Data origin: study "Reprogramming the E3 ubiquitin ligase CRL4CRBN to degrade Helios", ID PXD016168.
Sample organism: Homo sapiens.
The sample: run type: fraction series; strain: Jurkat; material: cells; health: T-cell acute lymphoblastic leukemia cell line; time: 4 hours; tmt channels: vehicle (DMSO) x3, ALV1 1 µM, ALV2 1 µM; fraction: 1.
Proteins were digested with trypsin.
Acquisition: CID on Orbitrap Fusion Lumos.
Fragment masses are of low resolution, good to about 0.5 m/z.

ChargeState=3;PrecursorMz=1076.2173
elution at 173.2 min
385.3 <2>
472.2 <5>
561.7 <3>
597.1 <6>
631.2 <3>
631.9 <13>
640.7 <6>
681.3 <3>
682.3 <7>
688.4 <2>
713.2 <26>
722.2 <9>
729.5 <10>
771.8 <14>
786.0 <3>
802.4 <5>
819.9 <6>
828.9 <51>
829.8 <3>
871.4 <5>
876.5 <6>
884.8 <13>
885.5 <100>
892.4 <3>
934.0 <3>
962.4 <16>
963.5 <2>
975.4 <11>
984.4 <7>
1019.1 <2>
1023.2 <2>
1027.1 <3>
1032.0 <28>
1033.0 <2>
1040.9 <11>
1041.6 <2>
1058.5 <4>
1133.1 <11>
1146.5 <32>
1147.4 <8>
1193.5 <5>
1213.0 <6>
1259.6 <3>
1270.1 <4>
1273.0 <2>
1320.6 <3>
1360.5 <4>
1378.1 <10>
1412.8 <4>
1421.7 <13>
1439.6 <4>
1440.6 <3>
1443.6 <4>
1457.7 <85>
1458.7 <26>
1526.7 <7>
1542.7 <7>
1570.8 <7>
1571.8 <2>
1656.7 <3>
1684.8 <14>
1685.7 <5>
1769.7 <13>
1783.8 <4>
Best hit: (+229.16)-ADHQ(+0.98)PLTEASYVNLPTIALC(+57.02)NTDSPLR
Confidence: fairly confident, 90%
Elemental formula: C137[13C]4H225N36[15N]O47S
Calculated mass: 3225.6179 Da
Precursor error: +3.8 ppm
Explained intensity: 92%
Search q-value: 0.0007
Order not fixed by the main ion series: A1-Q4, P5-E8, A18-L19, P25-L26
What each peak is: 385.3 = y3+ | 472.2 = y4+ | 561.7 = b8++ | 631.9 = b10-H2O++ | 640.7 = b10++ | 682.3 = b4+ | 688.4 = y6+ | 713.2 = b11-H2O++ | 722.2 = b11++ | 729.5 = y13++ | 771.8 = b12++ | 786.0 = y14++ | 802.4 = y7+ | 819.9 = b13-H2O++ | 828.9 = b13++ | 876.5 = b14-H2O++ | 885.5 = b14++ | 934.0 = b15++ | 962.4 = y8+ | 963.5 = y8+ isotope | 975.4 = b7-H2O+ or b16-H2O++ | 984.4 = b16++ | 1032.0 = b17-H2O++ | 1040.9 = b17++ | 1058.5 = y9-NH3+ | 1133.1 = b19++ | 1146.5 = y10+ | 1147.4 = y10+ isotope | 1193.5 = b9+ | 1213.0 = b20++ | 1259.6 = y11+ | 1270.1 = b21++ | 1320.6 = b22++ | 1360.5 = y12+ | 1378.1 = b23++ | 1412.8 = b24-H2O++ | 1421.7 = b24++ | 1439.6 = y13-H2O+ | 1443.6 = b11+ | 1457.7 = y13+ | 1458.7 = y13+ isotope | 1526.7 = b26++ | 1542.7 = b12+ | 1570.8 = y14+ | 1571.8 = y14+ isotope | 1656.7 = b13+ | 1684.8 = y15+ | 1685.7 = y15+ isotope | 1769.7 = b14+ | 1783.8 = y16+